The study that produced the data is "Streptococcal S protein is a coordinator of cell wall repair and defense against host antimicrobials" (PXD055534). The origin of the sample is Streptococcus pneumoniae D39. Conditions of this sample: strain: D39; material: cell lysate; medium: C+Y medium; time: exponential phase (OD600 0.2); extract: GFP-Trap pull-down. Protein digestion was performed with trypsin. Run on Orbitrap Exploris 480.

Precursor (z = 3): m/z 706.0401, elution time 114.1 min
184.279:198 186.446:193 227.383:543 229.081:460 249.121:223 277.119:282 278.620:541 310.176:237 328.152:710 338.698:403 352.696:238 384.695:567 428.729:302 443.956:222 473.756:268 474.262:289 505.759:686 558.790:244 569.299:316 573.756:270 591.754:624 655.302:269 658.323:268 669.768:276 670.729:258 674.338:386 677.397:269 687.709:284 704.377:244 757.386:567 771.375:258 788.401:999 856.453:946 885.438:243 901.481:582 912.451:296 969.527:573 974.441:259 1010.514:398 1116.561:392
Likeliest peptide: AIDRSDVVLM(+15.99)VINAEEGIR
Conf.: 0.99
PTMs: oxidation on M10
Calculated monoisotopic mass: 2115.0994 Da
Bond coverage: 9 of 18
Protein: GTPase Der (der, Q04J64)
Protein positions: 254-272
Measured neutral mass: 2115.098 Da
Peak assignments:
  788.401 y7
  856.453 b8
  901.481 y8
  969.527 b9
  757.386 b7
  1116.561 b10
  674.338 y6
  428.729 b8^2+
  474.262 y4
  658.323 b6
  771.375 y7-17
  558.790 b10^2+